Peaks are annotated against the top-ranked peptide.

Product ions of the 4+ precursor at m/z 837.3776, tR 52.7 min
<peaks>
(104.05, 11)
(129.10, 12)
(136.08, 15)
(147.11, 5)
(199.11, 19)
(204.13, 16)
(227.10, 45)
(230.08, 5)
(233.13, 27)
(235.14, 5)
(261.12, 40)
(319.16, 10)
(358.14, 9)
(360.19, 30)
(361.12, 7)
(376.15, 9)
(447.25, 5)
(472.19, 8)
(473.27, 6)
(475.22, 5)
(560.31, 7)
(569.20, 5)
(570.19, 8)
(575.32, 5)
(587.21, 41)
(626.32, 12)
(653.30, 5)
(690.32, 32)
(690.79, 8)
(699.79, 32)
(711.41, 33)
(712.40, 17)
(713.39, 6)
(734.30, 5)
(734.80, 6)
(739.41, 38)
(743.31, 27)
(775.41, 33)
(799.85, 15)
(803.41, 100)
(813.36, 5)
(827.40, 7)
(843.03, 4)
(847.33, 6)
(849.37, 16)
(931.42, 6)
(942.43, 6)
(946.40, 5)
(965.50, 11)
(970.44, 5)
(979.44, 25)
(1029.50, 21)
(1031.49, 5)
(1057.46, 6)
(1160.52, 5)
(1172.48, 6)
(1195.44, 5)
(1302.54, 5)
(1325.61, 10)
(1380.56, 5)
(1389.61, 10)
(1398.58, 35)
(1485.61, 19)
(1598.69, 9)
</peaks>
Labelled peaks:
147.11 → y1
204.13 → y2
319.16 → y3
447.25 → y4
575.32 → y5
827.40 → y7
942.43 → y8
1057.46 → y9
1172.48 → y10
1398.58 → y12
699.79 → y12++
1485.61 → y13
743.31 → y13++
1598.69 → y14
799.85 → y14++
979.44 → y17++
653.30 → y17+++
690.32 → b6
803.41 → b7
1029.50 → b9
1389.61 → b12
129.10 → y1-H2O
1380.56 → y12-H2O
690.79 → y12-H2O++
734.30 → y13-H2O++
970.44 → y17-H2O++
626.32 → b6-CH4SO
739.41 → b7-CH4SO
965.50 → b9-CH4SO
1325.61 → b12-CH4SO
775.41 → a7
199.11 → internal PE-CO
227.10 → internal PE
230.08 → internal ND
233.13 → internal PY-CO
261.12 → internal PY
358.14 → internal PEM
360.19 → internal PYV
361.12 → internal MND
376.15 → internal DPY
472.19 → internal PEMN
473.27 → internal PYVL
475.22 → internal DPYV
560.31 → internal PYVLS
587.21 → internal PEMND
104.05 → imm(M)
136.08 → imm(Y)
734.80 → y13-H2O++ iso1
Suggested sequence: RM[Oxidation]LESGLPEMNDPYVLSPEDDDDHQKDGK - firm
Modified residues: oxidation on M2
Precursor mass error: +1.4 ppm
Source protein: Zinc finger protein 384 (ZNF384, Q8TF68)
Protein's organism: Homo sapiens

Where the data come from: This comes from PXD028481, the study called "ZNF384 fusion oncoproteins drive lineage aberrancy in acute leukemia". Organism of origin: Homo sapiens. Conditions of this sample: extract: RIME chromatin immunoprecipitation. Digestion enzyme: trypsin. Recorded with HCD fragmentation (instrument: Q Exactive).